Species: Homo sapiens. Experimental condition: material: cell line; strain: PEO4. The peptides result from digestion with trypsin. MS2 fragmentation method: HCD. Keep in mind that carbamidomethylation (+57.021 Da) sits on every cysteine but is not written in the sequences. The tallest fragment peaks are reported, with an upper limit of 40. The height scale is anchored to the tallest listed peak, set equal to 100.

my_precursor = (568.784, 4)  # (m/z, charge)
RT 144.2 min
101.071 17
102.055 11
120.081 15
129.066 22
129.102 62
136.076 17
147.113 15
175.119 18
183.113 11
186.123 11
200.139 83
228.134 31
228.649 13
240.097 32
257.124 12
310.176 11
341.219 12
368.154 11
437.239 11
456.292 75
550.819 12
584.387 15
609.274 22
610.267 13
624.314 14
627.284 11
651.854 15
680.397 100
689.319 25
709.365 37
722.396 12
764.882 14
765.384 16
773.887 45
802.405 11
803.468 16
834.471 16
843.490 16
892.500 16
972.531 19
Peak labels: 175.119 y1 +R; 456.292 y4 +PLA; 228.649 y4²⁺; 584.387 y5 +K; 843.490 y7 +MQ; 972.531 y8 +E; 550.819 y9²⁺ +K; 651.854 y11²⁺ +AM; 709.365 y12²⁺ +D; 773.887 y13²⁺ +E; 257.124 b2 +QQ; 627.284 b5 +QQN; 764.882 y13-H2O²⁺; 240.097 b2-NH3; 368.154 b3-NH3; 609.274 b5-H2O; 101.071 a1; 102.055 imm E; 765.384 y13-H2O²⁺+i
Best match: QQQQNVEDAMKEMQKPLAR (prob. 0.99)
Calculated mass: 2271.1100 Da
Explained intensity: 44%
Backbone bonds with an ion: 11 of 18
Protein: BUD13 homolog (BUD13, Q9BRD0)
Observed mass: 2271.107 Da
Order not fixed by the main ion series: Q3-N5, A9-M10, M13-Q14, P16-A18